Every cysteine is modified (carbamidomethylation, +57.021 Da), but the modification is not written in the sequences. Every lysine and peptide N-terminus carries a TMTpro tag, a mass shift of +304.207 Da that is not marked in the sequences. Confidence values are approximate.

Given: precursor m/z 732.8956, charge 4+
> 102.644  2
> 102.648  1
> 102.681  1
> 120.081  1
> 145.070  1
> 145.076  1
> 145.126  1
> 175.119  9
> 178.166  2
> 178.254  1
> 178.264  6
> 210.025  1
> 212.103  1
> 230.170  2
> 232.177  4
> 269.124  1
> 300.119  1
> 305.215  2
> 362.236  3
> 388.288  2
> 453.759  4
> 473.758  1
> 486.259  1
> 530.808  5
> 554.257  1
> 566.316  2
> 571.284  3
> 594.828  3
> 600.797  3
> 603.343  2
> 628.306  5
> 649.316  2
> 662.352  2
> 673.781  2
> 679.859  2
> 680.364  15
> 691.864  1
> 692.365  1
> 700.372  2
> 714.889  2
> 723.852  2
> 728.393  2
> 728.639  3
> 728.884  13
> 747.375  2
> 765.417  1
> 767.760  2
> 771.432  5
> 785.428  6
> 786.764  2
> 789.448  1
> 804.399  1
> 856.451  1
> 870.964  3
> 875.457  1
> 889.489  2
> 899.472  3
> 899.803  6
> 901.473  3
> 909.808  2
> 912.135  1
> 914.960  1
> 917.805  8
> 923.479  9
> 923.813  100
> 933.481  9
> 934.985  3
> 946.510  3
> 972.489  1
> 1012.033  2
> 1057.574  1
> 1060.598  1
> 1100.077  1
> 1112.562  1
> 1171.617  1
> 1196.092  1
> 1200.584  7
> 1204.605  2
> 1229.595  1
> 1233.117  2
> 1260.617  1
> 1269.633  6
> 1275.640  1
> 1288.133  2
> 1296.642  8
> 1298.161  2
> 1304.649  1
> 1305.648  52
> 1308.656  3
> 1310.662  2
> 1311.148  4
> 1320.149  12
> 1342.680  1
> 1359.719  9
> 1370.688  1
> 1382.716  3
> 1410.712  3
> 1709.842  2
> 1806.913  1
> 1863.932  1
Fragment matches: 175.119 y1 +R; 571.284 y5; 628.306 y6 +G; 530.808 y7^2 +K; 1359.719 y10 +P[Oxidation]GE; 680.364 y10^2; 765.417 y12^2 +GI; 870.964 y14^2 +PN; 899.472 y15^2 +G; 1012.033 y18^2 +GPA; 856.451 y23^3; 362.236 b1 +G; 603.343 b4 +PSG; 453.759 b6^2 +FR; 566.316 b9^2 +GPA; 594.828 b10^2 +G; 700.372 b12^2 +PN; 728.884 b13^2 +G; 785.428 b14^2 +I; 934.985 b17^2 +P[Oxidation]GE; 767.760 b18^3 +K; 786.764 b19^3 +G; 554.257 y5-NH3; 889.489 b6-NH3; 946.510 b7-NH3; 473.758 b7-NH3^2; 1171.617 b10-NH3; 1382.716 b12-NH3; 691.864 b12-NH3^2; 728.393 precursor-H2O^4; 728.639 precursor-NH3^4; 269.124 internal GPN; 300.119 internal P[Oxidation]GE; 789.448 internal P[Oxidation]GEKG; 120.081 imm. F; 305.215 intact tag; 692.365 b12-NH3^2 isotope
Proposed peptides:
* GPSGFRGPAGPNGIP[Oxidation]GEKGPP[Oxidation]GER, leaning
Precursor neutral mass: 2927.553 Da

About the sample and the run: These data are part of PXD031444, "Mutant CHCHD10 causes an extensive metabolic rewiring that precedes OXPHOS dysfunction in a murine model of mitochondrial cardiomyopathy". This sample is of Mus musculus origin. The sample: material: heart. Proteins were proteolysed with trypsin. Instrument: Orbitrap Fusion Lumos; fragmentation: HCD.